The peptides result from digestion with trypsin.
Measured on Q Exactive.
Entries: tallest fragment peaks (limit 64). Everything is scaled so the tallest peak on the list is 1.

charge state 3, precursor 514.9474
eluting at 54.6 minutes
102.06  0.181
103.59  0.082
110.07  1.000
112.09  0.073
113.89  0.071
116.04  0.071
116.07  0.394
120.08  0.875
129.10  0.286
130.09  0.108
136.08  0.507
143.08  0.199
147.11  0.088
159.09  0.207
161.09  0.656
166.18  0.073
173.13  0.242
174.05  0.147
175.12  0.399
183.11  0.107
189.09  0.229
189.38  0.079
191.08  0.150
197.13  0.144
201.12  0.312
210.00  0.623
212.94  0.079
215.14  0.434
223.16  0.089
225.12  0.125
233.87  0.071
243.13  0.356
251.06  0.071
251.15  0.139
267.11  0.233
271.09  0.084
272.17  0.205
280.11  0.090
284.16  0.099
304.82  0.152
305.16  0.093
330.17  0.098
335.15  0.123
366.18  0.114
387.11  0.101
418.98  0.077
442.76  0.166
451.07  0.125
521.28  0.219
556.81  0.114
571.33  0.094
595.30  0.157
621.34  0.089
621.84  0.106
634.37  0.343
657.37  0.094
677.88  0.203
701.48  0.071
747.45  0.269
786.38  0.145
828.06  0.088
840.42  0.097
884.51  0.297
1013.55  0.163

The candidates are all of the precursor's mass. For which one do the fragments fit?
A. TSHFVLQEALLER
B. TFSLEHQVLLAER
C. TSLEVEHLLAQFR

Candidate C, TSLEVEHLLAQFR.

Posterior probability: 0.99
Fragment matches: 102.06 [imm. E]; 110.07 [imm. H]; 112.09 [imm. R-NH3]; 120.08 [imm. F]; 161.09 [a2]; 173.13 [int(SL-CO)]; 175.12 [y1]; 183.11 [int(SL-H2O)]; 189.09 [b2]; 201.12 [int(SL)]; 215.14 [int(LE-CO)]; 223.16 [int(HL-CO)]; 225.12 [int(LE-H2O)]; 243.13 [int(LE)]; 251.15 [int(HL)]; 267.11 [int(EH)]; 284.16 [b3-H2O]; 305.16 [y2-NH3]; 330.17 [int(SLE)]; 366.18 [int(VEH)]; 442.76 [y7^2]; 521.28 [y4]; 556.81 [y9^2]; 621.34 [y10^2]; 621.84 [y10^2 iso1]; 634.37 [y5]; 677.88 [y11^2]; 747.45 [y6]; 884.51 [y7]; 1013.55 [y8]